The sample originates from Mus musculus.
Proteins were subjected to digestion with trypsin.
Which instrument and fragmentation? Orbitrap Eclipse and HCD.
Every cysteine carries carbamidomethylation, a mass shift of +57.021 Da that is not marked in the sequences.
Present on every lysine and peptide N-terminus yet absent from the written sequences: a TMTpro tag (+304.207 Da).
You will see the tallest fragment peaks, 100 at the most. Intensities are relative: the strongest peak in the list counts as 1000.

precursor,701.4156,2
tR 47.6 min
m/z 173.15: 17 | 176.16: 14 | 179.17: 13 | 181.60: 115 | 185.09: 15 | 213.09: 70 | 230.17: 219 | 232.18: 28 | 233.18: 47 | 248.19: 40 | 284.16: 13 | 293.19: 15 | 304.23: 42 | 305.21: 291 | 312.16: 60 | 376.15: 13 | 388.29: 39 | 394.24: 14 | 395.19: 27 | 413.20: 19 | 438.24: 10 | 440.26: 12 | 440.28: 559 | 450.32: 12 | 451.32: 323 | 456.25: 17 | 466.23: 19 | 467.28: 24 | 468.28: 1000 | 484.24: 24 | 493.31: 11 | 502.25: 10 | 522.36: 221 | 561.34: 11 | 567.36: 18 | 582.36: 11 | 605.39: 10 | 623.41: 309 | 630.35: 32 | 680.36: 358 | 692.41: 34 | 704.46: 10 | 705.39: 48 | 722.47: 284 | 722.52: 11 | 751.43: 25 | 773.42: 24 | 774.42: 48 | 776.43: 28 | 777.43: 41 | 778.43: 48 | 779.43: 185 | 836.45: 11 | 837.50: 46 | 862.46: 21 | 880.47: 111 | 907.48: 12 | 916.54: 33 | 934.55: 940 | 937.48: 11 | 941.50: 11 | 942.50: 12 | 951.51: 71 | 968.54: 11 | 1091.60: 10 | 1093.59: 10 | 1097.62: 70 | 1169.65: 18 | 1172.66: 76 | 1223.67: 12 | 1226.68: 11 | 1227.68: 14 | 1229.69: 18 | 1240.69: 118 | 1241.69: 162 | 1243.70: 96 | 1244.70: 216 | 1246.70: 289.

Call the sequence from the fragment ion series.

Precursor neutral mass is 1400.817 Da (m/z 701.4156, charge state 2+).

y ladder as read from the C-terminus, with water plus a proton (19.018) as the base:
y1 451.32: +432.30 = K(+304.21)
y2 522.36: +71.04 = A
y3 623.41: +101.05 = T
y4 722.47: +99.06 = V
y5 837.50: +115.03 = D
y6 934.55: +97.05 = P
From the end of the y ladder to the whole peptide (MH+): 467.27 = Y with the terminal +304.21

b series, reading in from the N-terminus, initial value a proton (1.007):
b1 468.28: +467.27 = Y with the terminal +304.21
b3 680.36: +212.08 = a gap (could be D + P, in either order)
b4 779.43: +99.07 = V
b5 880.47: +101.04 = T
b6 951.51: +71.04 = A
What is left from the last b ion to MH+ less water: 432.30 = K(+304.21)

It matches YPDVTAK, which is 1400.816 Da by calculation.

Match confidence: 0.99
Peaks accounted for:
m/z 451.32: y1 +K
m/z 522.36: y2 +A
m/z 623.41: y3 +T
m/z 722.47: y4 +V
m/z 837.50: y5 +D
m/z 934.55: y6 +P
m/z 468.28: b1 +Y
m/z 680.36: b3 +PD
m/z 779.43: b4 +V
m/z 880.47: b5 +T
m/z 951.51: b6 +A
m/z 605.39: y3-H2O
m/z 704.46: y4-H2O
m/z 916.54: y6-H2O
m/z 862.46: b5-H2O
m/z 440.28: a1
m/z 751.43: a4
m/z 692.41: prec-H2O^2+
m/z 185.09: internal-PD-CO
m/z 213.09: internal-PD
m/z 312.16: internal-PDV
m/z 413.20: internal-PDVT
m/z 484.24: internal-PDVTA
m/z 305.21: tag ion